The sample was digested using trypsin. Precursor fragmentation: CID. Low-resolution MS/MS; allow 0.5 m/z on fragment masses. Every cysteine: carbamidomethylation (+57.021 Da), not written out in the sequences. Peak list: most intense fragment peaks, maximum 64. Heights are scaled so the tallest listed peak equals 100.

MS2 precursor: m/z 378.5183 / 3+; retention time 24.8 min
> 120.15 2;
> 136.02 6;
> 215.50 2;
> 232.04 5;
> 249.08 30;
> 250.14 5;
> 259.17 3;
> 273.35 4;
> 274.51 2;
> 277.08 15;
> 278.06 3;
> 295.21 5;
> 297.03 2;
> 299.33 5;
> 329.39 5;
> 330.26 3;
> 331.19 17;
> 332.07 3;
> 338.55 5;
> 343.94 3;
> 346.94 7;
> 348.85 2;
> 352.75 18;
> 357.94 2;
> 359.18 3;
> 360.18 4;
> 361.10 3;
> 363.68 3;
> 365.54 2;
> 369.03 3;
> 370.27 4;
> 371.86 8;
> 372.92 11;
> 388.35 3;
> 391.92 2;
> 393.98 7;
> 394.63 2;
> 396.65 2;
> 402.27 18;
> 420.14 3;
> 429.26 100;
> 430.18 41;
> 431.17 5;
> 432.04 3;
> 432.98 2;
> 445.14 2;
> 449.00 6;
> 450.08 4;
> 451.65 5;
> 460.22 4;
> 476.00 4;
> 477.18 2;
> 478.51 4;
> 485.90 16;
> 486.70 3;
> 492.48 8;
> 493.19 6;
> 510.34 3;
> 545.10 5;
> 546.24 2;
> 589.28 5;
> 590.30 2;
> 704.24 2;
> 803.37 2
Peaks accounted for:
- 331.19: y2 +RR
- 259.17: b2 +EE
- 429.26: b4 +IG
- 704.24: b6 +DC
- 352.75: b6++
- 803.37: b7 +V
- 402.27: b7++
Interpretation: EEIGDCVRR
Chance of being right: 0.30
Next best: SGSDQDRGRR, probability 0.05
The fragments do not clearly separate these candidates.
Neutral mass: 1132.533 Da